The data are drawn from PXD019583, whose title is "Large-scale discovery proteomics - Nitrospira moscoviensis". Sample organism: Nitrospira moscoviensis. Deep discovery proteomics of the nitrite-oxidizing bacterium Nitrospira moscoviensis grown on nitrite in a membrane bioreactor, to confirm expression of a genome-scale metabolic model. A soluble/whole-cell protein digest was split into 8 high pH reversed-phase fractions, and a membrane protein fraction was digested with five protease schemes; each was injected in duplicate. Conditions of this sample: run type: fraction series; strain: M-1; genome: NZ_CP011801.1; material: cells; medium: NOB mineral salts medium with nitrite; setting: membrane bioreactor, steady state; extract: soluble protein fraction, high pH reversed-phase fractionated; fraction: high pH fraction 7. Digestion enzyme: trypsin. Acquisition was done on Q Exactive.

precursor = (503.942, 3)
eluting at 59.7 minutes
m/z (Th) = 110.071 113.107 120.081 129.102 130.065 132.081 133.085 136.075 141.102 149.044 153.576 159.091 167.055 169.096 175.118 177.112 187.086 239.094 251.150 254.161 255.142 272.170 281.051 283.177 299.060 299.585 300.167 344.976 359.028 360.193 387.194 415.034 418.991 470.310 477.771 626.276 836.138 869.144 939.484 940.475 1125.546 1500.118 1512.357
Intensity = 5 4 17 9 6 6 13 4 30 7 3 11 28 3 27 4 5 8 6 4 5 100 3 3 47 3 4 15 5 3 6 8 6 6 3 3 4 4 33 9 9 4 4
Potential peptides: {"LWSLLRPAADDPR": "high"}
Chemical formula: C68H108N20O19
Calculated monoisotopic mass: 1508.8100 Da
Intensity explained: 33%
Species: Nitrospira moscoviensis
Explained peaks:
272.170	y2+
175.118	y1+
159.091	Imm-W
387.194	y3+
470.310	internal SLLR
255.142	y2-NH3+
300.167	b2+
254.161	y2-H2O+